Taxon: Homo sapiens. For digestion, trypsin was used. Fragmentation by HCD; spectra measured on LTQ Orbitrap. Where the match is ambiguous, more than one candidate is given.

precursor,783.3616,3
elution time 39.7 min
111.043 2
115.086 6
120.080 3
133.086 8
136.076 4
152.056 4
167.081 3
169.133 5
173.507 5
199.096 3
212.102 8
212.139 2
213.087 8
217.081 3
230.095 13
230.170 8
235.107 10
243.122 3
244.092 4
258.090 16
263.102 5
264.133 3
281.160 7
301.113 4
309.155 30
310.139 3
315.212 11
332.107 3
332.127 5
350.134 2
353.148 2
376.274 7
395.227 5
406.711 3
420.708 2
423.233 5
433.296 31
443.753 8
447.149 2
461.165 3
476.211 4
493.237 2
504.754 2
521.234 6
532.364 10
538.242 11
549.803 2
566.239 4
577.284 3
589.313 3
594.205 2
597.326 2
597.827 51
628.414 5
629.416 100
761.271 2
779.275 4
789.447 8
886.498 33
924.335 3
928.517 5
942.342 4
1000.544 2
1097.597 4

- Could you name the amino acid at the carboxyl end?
  Lysine (K)

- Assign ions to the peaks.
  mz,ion
120.080,F immonium
136.076,Y immonium
212.102,PN internal
213.087,PD internal
217.081,SE internal
230.095,PC(cam)-CO internal
230.170,cleaved tag
235.107,a2
244.092,DQ internal
258.090,PC(cam) internal
263.102,b2
301.113,DQG internal
309.155,PPN internal
310.139,PDP internal
315.212,y4++
332.107,SED internal
332.127,b3-H2O
350.134,b3
376.274,y1
395.227,y5++
433.296,y2
443.753,y6++
461.165,b4-H2O
521.234,PDPPN internal
532.364,y3
566.239,PPNPC(cam) internal
589.313,y9-NH3++
594.205,b5
597.827,y9++
629.416,y4
761.271,b7-H2O
779.275,b7
789.447,y5
886.498,y6
924.335,b8-H2O
942.342,b8
1000.544,y7
1097.597,y8

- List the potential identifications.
  DFSEDQGYPDPPNPC(cam)PVGK(tmt) (0.99)